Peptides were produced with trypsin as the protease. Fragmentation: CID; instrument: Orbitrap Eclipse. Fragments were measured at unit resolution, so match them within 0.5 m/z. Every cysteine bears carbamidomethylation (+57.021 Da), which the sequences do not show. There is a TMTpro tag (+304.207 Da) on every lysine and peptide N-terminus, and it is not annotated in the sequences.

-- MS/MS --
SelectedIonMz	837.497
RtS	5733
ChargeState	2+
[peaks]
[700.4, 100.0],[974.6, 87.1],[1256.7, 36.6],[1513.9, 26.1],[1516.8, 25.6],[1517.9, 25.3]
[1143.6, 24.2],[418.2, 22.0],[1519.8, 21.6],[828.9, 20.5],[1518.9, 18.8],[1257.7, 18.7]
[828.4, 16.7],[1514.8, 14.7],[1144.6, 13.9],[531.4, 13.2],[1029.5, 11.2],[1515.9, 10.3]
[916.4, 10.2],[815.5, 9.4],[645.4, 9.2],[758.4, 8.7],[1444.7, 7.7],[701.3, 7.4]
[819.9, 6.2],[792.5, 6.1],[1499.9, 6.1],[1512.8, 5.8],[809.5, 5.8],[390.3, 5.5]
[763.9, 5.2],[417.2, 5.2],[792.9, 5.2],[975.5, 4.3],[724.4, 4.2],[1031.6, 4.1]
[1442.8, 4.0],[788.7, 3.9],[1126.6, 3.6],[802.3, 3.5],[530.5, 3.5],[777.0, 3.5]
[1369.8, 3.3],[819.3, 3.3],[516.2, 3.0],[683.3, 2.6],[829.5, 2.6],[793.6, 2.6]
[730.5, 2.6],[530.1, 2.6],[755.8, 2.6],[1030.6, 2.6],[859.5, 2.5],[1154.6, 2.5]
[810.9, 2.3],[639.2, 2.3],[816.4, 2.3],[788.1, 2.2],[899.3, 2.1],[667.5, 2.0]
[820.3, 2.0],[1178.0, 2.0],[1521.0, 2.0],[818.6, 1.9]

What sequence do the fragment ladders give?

The precursor m/z of 837.497 at charge 2+ translates to a neutral mass of 1672.979 Da.

For the y series, read from the C-terminus and start from water plus a proton (19.018):
y ion 417.2: +398.2 = an open gap
y ion 700.4: +283.2 = tentatively P + W, order unknown
y ion 815.5: +115.1 = D
y ion 916.4: +100.9 = T
y ion 1029.5: +113.1 = L/I
y ion 1143.6: +114.1 = N
y ion 1256.7: +113.1 = L/I
Last y ion to MH+: 417.3 = L/I with the terminal +304.21

b series | from N-terminus | start H+ (1.007):
b1 418.2: +417.2 = L/I with the terminal +304.21
b2 531.4: +113.2 = L/I
b3 645.4: +114.0 = N
b4 758.4: +113.0 = L/I
b5 859.5: +101.1 = T
b6 974.6: +115.1 = D
b7 1031.6: +57.0 = G
b ion 1442.8: +411.2 = an open gap
b ion 1499.9: +57.1 = G
The last b ion falls 156.1 short of MH+ minus water, which corresponds to R

Given the precursor mass, the b ion at 1031.6 and the y ion at 417.2 break bonds that are 226.2 apart: tentatively E + P, or L/I + L/I, order unknown
Given the precursor mass, the b ion at 1442.8 and the y ion at 417.2 break bonds that are 185.0 apart: tentatively A + N, or G + Q, order unknown

That gives LLNLTDG[gap 226.2][gap 185.0]GR; these steps do not settle the rest. Each L may be isoleucine.

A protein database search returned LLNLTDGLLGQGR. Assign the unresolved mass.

Gap 226.2 -> LL (226.168)
Gap 185.0 -> GQ (185.080)
The whole peptide comes to 1672.980 Da, against 1672.979 measured.

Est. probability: 99%
Fragment ions: y4 (417.2), y7 (700.4), y8 (815.5), y9 (916.4), y10 (1029.5), y11 (1143.6), y12 (1256.7), b1 (418.2), b2 (531.4), b3 (645.4), b4 (758.4), b5 (859.5), b6 (974.6), b7 (1031.6), b11 (1442.8), b12 (1499.9), y7-NH3 (683.3), a1 (390.3), a4 (730.5), precursor-H2O^2 (828.4), y7 M+1 (701.3), y8 M+1 (816.4), b6 M+1 (975.5), y10 M+1 (1030.6)